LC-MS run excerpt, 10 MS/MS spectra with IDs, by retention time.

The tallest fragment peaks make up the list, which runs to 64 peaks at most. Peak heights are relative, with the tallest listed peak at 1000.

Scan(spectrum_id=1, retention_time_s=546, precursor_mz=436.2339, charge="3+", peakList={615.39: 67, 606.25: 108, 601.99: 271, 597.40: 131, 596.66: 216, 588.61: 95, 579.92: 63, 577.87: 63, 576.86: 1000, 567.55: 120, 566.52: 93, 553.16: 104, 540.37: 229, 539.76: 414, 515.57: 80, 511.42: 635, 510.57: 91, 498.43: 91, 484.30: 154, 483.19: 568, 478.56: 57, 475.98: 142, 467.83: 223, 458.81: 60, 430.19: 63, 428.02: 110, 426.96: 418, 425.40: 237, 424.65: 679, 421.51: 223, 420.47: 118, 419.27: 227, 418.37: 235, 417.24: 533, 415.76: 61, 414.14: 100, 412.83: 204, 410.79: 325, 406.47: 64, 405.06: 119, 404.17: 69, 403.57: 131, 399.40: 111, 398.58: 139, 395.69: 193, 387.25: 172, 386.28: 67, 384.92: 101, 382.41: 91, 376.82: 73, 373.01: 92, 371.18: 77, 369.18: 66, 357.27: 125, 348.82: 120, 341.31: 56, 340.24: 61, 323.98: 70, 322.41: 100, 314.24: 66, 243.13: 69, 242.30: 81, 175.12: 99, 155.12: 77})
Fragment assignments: {"y4": 386.28, "y5 +P": 483.19, "y8(2+) +QNQ": 426.96, "y9(2+) +P": 475.98, "y10(2+) +K": 539.76, "b3 +NNK": 357.27, "b6(2+) +PQN": 348.82, "b7(2+) +Q": 412.83, "y4-17": 369.18, "y5 isotope": 484.30}
Putative peptide: NNKPQNQPAAPK (fairly confident)
Formula: C55H91N19O18 | Calculated monoisotopic mass: 1305.6789 Da | Intensity explained: 21% | Cleavages seen: 6 of 11 | From protein: Translation initiation factor IF-2 (infB, A6QGG8)

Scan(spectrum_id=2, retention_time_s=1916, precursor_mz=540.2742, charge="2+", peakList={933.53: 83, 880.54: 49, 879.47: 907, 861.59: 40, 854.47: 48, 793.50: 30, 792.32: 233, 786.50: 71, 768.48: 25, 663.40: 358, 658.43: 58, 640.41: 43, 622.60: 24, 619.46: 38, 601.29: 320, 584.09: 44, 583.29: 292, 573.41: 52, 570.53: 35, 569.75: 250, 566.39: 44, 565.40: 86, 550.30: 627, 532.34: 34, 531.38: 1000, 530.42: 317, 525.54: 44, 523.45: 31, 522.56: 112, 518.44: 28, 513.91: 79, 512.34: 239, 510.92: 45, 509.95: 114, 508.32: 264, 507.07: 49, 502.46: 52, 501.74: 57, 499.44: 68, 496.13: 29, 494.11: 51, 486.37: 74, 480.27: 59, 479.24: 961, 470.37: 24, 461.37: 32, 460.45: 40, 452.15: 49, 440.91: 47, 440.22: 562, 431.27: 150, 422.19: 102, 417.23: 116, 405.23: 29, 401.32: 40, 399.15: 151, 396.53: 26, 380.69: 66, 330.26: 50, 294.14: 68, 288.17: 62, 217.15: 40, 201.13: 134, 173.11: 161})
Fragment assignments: {"y2 +M[Oxidation]K": 294.14, "y3 +Q": 422.19, "y4 +G": 479.24, "y5 +A": 550.30, "y6 +L": 663.40, "y7 +E": 792.32, "y8 +S": 879.47, "y8(2+)": 440.22, "b2 +SL": 201.13, "b3 +S": 288.17, "b4 +E": 417.23, "b5 +L": 530.42, "b6 +A": 601.29, "b7 +G": 658.43, "b8 +Q": 786.50, "b9 +M[Oxidation]": 933.53, "y3-17": 405.23, "y8-18(2+)": 431.27, "b4-18": 399.15, "b5-18": 512.34, "b6-18": 583.29, "b7-18": 640.41, "b8-18": 768.48, "a2": 173.11, "p-18(2+)": 531.38, "y4 isotope": 480.27, "b6-18 isotope": 584.09, "y7 isotope": 793.50, "y8 isotope": 880.54}
Putative peptide: SLSELAGQM[Oxidation]K (confident)
Formula: C44H78N12O17S | Calculated monoisotopic mass: 1078.5329 Da | Intensity explained: 77% | Cleavages seen: 8 of 9 | From protein: Phosphoglucosamine mutase (glmM, A6QJ02)

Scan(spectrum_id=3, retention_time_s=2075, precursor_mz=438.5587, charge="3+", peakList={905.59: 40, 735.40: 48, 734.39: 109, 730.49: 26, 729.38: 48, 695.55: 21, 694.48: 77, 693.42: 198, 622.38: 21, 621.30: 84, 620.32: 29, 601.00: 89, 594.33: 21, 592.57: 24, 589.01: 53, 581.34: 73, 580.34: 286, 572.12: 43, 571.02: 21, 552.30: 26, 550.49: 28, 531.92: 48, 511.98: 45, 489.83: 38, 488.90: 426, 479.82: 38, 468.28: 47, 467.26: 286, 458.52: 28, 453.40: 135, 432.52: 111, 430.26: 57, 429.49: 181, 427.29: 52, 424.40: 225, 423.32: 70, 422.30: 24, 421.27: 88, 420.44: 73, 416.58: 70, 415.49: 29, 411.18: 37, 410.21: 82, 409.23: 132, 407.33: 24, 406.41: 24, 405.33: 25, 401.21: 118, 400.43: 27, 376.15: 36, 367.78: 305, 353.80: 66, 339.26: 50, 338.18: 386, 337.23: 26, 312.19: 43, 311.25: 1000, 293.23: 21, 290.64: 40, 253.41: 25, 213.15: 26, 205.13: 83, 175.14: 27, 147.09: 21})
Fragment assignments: {"y1 +R": 175.14, "y2 +Y": 338.18, "y3 +E": 467.26, "y4 +L": 580.34, "y5 +I": 693.42, "y7 +PD": 905.59, "y7(2+)": 453.40, "y9(2+) +RD": 589.01, "b3 +HRD": 409.23, "b3(2+)": 205.13, "b5 +PD": 621.30, "b5(2+)": 311.25, "b6 +I": 734.39, "b6(2+)": 367.78, "b7(2+) +L": 424.40, "b8(2+) +E": 488.90, "p-18(3+)": 432.52, "y3 isotope": 468.28, "y4 isotope": 581.34, "b5 isotope": 622.38, "y5 isotope": 694.48, "b6 isotope": 735.40}
Putative peptide: HRDPDILEYR (confident)
Formula: C57H88N18O18 | Calculated monoisotopic mass: 1312.6524 Da | Intensity explained: 69% | Cleavages seen: 7 of 9 | From protein: Osmoprotectant transporter (NWMN_2089, A0A0H3KEA8)

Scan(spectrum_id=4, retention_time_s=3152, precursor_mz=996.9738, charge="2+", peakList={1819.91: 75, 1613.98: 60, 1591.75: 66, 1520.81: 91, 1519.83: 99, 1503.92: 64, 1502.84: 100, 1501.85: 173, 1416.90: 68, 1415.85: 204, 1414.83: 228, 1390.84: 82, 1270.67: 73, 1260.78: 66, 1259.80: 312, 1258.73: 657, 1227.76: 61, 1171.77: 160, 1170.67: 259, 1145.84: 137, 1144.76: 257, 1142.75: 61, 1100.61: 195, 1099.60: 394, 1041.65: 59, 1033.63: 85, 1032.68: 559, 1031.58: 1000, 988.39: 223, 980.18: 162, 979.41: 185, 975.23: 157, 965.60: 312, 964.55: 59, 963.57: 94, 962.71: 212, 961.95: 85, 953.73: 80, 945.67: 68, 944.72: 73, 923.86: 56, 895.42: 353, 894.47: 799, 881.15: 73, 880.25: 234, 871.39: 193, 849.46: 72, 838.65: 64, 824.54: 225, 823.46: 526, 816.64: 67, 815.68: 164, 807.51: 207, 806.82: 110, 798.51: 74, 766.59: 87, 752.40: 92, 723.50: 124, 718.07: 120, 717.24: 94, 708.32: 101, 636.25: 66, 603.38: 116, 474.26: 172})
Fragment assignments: {"y5": 603.38, "y6 +Y": 766.59, "y7 +G": 823.46, "y8 +A": 894.47, "y9 +H": 1031.58, "y10 +I": 1144.76, "y11 +N": 1258.73, "y13 +GV": 1414.83, "y14 +S": 1501.85, "y15(2+) +Q": 815.68, "y16(2+) +E": 880.25, "b6": 636.25, "b8 +VN": 849.46, "b10 +IH": 1099.60, "b11 +A": 1170.67, "b12 +G": 1227.76, "b13 +Y": 1390.84, "b14 +E": 1519.83, "b4-18": 474.26, "a11": 1142.75, "p-18(2+)": 988.39, "y7 isotope": 824.54, "y8 isotope": 895.42, "y9 isotope": 1032.68, "b10 isotope": 1100.61, "y10 isotope": 1145.84, "b11 isotope": 1171.77, "y11 isotope": 1259.80, "y13 isotope": 1415.85, "y14 isotope": 1502.84, "b14 isotope": 1520.81}
Putative peptide: AYEQSGVNIHAGYEAVER (confident)
Formula: C86H129N25O30 | Calculated monoisotopic mass: 1991.9337 Da | Intensity explained: 70% | Cleavages seen: 13 of 17 | From protein: Phosphoribosylformylglycinamidine cyclo-ligase (purM, A6QFS9)

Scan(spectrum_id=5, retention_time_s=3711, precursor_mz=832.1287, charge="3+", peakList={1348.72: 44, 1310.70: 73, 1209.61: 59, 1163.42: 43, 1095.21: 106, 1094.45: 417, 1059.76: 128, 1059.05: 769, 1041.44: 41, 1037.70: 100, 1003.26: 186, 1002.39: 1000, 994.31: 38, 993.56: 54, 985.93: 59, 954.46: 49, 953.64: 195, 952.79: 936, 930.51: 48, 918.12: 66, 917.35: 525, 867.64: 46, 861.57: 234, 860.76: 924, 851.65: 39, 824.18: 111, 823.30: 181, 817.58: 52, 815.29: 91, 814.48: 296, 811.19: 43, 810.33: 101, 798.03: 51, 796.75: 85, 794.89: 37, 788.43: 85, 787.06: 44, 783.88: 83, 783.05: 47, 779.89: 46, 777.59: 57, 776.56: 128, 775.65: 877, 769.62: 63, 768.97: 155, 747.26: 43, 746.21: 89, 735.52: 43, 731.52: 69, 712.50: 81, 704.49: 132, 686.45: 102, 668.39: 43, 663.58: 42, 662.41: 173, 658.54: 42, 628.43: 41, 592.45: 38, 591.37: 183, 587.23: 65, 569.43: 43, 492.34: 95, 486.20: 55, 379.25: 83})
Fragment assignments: {"y12": 1348.72, "y16(2+)": 860.76, "y17(2+) +L": 917.35, "y18(2+) +A": 952.79, "y19(2+) +V": 1002.39, "y20(2+) +I": 1059.05, "y21(2+) +A": 1094.45, "b4": 379.25, "b5 +I": 492.34, "b6 +V": 591.37, "b7 +A": 662.41, "b8 or y22(3+)": 775.65, "y14(2+) or b23(3+)": 783.88, "b6 isotope": 592.45, "b7 isotope": 663.58}
Putative peptide: LGHAIVALPGGC[Carbamidomethyl]AIGSRPIEQHIK (fairly confident)
Formula: C110H184N34O30S | Calculated monoisotopic mass: 2493.3638 Da | Intensity explained: 60% | Cleavages seen: 7 of 23 | From protein: UDP-N-acetylglucosamine 1-carboxyvinyltransferase 1 (murA1, Q931H5)

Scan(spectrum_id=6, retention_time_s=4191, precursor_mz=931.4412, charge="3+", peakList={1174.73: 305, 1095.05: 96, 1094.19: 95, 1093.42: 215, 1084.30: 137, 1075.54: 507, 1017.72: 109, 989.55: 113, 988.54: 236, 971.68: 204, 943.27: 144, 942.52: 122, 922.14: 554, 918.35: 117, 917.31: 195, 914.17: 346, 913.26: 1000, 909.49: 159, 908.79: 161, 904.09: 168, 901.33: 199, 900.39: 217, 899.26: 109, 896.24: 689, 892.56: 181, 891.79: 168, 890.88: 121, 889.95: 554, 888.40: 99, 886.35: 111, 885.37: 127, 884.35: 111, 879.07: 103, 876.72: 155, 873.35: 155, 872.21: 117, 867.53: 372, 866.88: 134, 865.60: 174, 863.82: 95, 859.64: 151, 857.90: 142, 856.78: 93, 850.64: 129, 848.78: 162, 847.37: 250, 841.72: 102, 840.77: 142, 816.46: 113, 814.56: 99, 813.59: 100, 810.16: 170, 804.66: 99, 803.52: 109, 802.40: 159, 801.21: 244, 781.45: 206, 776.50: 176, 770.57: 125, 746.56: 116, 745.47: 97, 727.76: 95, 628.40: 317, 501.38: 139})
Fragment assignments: {"y7": 847.37, "y9 +DI": 1075.54, "y10 +V": 1174.73, "y15(2+)": 872.21, "b14(2+)": 810.16, "b16(2+) +VD": 917.31, "b19(2+) +INE": 1095.05, "y8-18": 942.52, "b15(2+) or y22(3+)": 859.64}
Putative peptide: SEQQTM[Oxidation]SELKQQALVDINEANDER (fairly confident)
Formula: C112H186N34O47S | Calculated monoisotopic mass: 2791.2930 Da | Intensity explained: 15% | Cleavages seen: 6 of 23 | From protein: Phenylalanine--tRNA ligase alpha subunit (pheS, A6QG39)

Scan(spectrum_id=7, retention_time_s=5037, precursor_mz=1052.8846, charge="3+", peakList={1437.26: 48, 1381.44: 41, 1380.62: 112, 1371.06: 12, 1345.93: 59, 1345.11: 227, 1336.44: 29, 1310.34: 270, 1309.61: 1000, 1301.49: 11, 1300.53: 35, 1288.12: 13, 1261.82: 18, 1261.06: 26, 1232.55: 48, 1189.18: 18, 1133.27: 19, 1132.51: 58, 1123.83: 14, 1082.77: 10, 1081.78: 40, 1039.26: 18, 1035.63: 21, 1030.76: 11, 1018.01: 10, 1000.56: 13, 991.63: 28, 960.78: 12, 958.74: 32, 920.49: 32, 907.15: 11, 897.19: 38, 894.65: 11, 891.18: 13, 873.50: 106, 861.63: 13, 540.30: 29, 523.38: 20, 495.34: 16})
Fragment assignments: {"y19(2+)": 1081.78, "y20(2+) +T": 1132.51, "y22(2+) +SI": 1232.55, "y23(2+) +G": 1261.06, "y24(2+) +P": 1309.61, "y24(3+)": 873.50, "y25(2+) +A": 1345.11, "y25(3+)": 897.19, "y26(2+) +A": 1380.62, "y26(3+)": 920.49, "b6": 540.30}
Putative peptide: GQVLAAPGSITPHTEFKAEVYVLSKDEGGR (fairly confident)
Formula: C140H222N38O45 | Calculated monoisotopic mass: 3155.6251 Da | Intensity explained: 68% | Cleavages seen: 7 of 29 | From protein: Elongation factor Tu (tuf, A6QEK0)

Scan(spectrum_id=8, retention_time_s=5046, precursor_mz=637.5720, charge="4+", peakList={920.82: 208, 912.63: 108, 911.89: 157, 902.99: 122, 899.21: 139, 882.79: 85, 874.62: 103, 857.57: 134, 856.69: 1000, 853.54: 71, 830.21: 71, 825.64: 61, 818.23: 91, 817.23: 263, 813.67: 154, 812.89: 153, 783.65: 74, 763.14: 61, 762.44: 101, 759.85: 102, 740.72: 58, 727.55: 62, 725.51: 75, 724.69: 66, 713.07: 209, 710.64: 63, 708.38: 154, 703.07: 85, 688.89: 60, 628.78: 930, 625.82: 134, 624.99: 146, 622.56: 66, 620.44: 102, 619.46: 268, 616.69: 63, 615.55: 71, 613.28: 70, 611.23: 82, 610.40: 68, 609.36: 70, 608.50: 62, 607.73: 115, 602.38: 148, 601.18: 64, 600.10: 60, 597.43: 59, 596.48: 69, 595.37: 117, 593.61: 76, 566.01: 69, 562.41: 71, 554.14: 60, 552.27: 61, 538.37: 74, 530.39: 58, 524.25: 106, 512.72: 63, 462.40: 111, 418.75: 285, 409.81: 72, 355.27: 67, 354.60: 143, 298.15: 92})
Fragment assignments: {"y12(2+)": 713.07, "y13(2+) +V": 762.44, "y14(2+) +T": 812.89, "y15(2+) +S": 856.69, "y16(2+) +Q": 920.82, "b5": 595.37, "b5(2+)": 298.15, "b6 +L": 708.38, "b6(2+)": 354.60, "b7(2+) +Q": 418.75, "b8(2+) +S": 462.40}
Putative peptide: GRHDELQSTVENVKDELYLSSK (fairly confident)
Formula: C108H175N31O40 | Calculated monoisotopic mass: 2546.2613 Da | Intensity explained: 31% | Cleavages seen: 6 of 21 | From protein: YhaN AAA domain-containing protein (NWMN_1735, A0A0H3K8Z9)

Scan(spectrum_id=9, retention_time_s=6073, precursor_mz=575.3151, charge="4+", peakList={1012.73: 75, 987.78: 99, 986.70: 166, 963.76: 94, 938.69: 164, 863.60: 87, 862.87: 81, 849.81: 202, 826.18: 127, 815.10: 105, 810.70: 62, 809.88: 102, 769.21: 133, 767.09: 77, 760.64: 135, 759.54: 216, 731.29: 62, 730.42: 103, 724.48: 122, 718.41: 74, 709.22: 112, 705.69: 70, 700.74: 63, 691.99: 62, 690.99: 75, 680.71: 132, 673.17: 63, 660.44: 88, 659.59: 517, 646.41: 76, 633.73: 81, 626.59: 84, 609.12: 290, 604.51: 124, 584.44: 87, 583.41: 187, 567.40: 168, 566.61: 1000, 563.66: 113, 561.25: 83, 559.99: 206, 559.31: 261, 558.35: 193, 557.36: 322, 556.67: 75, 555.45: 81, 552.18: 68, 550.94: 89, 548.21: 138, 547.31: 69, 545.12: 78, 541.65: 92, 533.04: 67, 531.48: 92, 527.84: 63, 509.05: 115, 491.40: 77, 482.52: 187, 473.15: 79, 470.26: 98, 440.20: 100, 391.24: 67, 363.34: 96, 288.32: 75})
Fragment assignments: {"y9(2+)": 509.05, "y10(2+) +T": 559.31, "y11(2+) +V": 609.12, "y12(2+) +T": 659.59, "y12(3+)": 440.20, "y13(2+) +V": 709.22, "y13(3+)": 473.15, "y15(2+) +SD": 809.88, "b4": 470.26, "b9(2+)": 491.40, "b10-18(2+)": 533.04, "y5 or b5": 583.41}
Putative peptide: KIIDIPSDVTVTFDGNHVTVK (confident)
Formula: C103H168N26O33 | Calculated monoisotopic mass: 2297.2267 Da | Intensity explained: 23% | Cleavages seen: 7 of 20 | From protein: Large ribosomal subunit protein uL6 (rplF, A6QJ77)

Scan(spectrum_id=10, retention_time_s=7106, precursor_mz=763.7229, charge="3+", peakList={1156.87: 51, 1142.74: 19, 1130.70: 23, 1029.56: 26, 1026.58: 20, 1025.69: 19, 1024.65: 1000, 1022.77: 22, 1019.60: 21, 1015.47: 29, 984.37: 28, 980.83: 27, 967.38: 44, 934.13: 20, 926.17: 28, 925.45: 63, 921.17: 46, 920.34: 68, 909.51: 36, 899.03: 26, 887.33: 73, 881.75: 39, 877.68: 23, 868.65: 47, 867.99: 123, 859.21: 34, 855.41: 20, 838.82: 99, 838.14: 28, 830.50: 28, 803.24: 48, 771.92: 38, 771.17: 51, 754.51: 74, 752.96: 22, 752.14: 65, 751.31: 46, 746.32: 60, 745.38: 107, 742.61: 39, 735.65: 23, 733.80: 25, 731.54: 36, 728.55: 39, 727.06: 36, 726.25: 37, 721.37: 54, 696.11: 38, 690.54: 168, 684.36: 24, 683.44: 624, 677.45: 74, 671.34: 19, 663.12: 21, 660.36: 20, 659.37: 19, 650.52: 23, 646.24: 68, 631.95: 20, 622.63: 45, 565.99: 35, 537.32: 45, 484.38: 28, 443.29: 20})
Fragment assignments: {"y6": 660.36, "y7 +A": 731.54, "y8 +V": 830.50, "y10 +YH": 1130.70, "y15(2+)": 867.99, "y18(2+) +PTD": 1024.65, "y18(3+)": 683.44}
Putative peptide: QLPTDETNFIYHVAQQVASK (confident)
Formula: C102H157N27O33 | Calculated monoisotopic mass: 2288.1437 Da | Intensity explained: 44% | Cleavages seen: 6 of 19 | From protein: Homoserine kinase (thrB, A6QGN2)

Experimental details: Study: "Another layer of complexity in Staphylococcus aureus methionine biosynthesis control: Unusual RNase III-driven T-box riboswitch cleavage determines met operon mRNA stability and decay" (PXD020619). The sample analysed here came from Staphylococcus aureus subsp. aureus str. Newman. The sample: strain: Newman; material: cells; medium: chemically defined medium without methionine; treatment: methionine addition after methionine deprivation; dose: 10 mM methionine; time: 60 min after methionine addition; method: Orbitrap Elite, label-free. Enzyme used for proteolysis: trypsin. Fragmentation mode: CID. MS2 resolution: low (0.5 m/z tolerance).